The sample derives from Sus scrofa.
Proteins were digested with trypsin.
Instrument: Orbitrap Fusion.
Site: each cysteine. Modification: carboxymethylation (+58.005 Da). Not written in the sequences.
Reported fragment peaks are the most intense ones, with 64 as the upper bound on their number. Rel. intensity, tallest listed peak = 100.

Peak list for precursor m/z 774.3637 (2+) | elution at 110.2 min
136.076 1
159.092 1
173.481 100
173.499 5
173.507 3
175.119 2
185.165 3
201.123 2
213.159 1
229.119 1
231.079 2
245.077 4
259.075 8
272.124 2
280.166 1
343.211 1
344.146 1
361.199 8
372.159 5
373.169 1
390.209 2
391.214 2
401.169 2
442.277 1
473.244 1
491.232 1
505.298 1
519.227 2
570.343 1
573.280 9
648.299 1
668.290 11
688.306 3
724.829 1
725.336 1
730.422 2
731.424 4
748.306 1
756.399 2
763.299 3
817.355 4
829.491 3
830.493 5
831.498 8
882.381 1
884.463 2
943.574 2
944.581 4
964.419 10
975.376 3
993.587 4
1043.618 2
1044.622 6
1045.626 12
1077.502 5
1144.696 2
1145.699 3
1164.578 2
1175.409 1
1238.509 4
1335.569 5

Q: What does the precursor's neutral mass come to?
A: 1546.713 Da, calculated as (m/z − 1.00728) × 2.

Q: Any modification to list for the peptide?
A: Negative.

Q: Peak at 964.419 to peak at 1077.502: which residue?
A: Subtraction gives 113.083, which matches the residue mass of leucine or isoleucine (L/I) (113.084).

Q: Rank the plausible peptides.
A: VLPCIFEDPDWR [99%]

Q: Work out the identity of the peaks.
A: {"Imm-W": 159.092, "y1": 175.119, "a2": 185.165, "b2": 213.159, "y2": 361.199, "int. LPC": 372.159, "int. PCIF": 519.227, "y4": 573.280, "y10^2": 668.290, "y5": 688.306, "y11^2": 724.829, "y11^2 iso1": 725.336, "int. PCIFED": 763.299, "y6": 817.355, "y7": 964.419, "y8": 1077.502, "y9": 1238.509, "y10": 1335.569}

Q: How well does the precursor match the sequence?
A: Compared with the calculated m/z (774.3636), the error amounts to +0.1 ppm.

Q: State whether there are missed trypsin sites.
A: None.

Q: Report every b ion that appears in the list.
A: b2.